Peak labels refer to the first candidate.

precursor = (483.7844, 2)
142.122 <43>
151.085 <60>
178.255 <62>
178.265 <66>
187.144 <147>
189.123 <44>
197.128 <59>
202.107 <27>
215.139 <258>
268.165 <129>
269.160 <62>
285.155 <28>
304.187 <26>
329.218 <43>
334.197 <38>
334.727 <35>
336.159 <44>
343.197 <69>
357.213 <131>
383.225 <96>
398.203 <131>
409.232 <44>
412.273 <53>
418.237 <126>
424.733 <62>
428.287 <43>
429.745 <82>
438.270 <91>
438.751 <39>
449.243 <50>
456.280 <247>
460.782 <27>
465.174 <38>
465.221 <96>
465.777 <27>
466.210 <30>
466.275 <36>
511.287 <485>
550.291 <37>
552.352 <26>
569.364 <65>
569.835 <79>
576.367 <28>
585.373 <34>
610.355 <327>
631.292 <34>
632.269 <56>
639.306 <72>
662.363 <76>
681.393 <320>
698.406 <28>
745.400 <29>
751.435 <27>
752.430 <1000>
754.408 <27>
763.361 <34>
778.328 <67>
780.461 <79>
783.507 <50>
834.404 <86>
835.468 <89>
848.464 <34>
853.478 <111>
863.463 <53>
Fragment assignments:
- a2, 187.144
- b2-H2O, 197.128
- b2, 215.139
- b3-H2O, 268.165
- y2, 269.160
- a4, 329.218
- TAAV internal, 343.197
- b4, 357.213
- y3, 398.203
- b8-H2O²⁺, 409.232
- b8²⁺, 418.237
- a5, 428.287
- b5-H2O, 438.270
- b5, 456.280
- y4, 511.287
- b6, 569.364
- y5, 610.355
- y6, 681.393
- b7, 698.406
- y7, 752.430
- b8, 835.468
- y8, 853.478
Proposed sequence: ITAAVIEHL (prob. 0.99)
Molecular formula: C44H75N11O13 | Mass error: -0.3 ppm | Intensity explained: 66% | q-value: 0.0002 | Protein match: Glutamyl-tRNA(Gln) amidotransferase subunit C, mitochondrial (GATC, O43716) | Protein's organism: Homo sapiens

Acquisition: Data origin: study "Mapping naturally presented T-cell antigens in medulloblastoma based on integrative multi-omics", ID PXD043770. Derived from Homo sapiens. Immunopeptidomics atlas of medulloblastoma: HLA class I and class II peptides were immunoprecipitated from tumors of patients and sequenced by LC-MS/MS to find tumor-associated antigens, compared against a benign immunopeptidome database and integrated with transcriptomic and epigenetic data. Each tumor gives HLA class I and, for some, class II eluates, often with repeated injections. No protease step here; the peptides were measured undigested. These are CID spectra acquired on Orbitrap Fusion Lumos.